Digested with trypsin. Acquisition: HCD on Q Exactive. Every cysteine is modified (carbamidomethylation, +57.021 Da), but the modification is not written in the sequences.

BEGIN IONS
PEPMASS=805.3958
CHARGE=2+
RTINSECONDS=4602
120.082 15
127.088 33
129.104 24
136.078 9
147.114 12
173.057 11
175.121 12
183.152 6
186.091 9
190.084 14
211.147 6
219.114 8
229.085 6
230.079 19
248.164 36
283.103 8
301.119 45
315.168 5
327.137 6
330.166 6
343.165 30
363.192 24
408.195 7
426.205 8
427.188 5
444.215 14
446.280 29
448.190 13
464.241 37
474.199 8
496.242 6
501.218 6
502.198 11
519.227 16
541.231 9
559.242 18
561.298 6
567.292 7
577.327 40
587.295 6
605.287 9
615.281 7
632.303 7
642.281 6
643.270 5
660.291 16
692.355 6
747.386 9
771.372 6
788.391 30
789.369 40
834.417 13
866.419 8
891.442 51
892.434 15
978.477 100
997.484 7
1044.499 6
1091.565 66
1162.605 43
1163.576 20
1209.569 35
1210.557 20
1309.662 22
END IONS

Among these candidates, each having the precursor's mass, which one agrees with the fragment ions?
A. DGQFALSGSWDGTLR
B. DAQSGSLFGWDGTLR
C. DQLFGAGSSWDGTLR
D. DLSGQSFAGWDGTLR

A; DGQFALSGSWDGTLR. How many b and y ions match? 15 for A, 4 for B, 7 for C and 4 for D.

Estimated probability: 0.99
Annotation: imm(F) 120.082; b2 173.057; y1 175.121; int. GQ 186.091; int. FA 219.114; b3-18 283.103; b3 301.119; y4 446.280; b4 448.190; b5-18 501.218; b5-17 502.198; b5 519.227; y5 561.298; b6-17 615.281; b6 632.303; y6 747.386; y7 834.417; y8 891.442; y9 978.477; y10 1091.565; y11 1162.605; y12 1309.662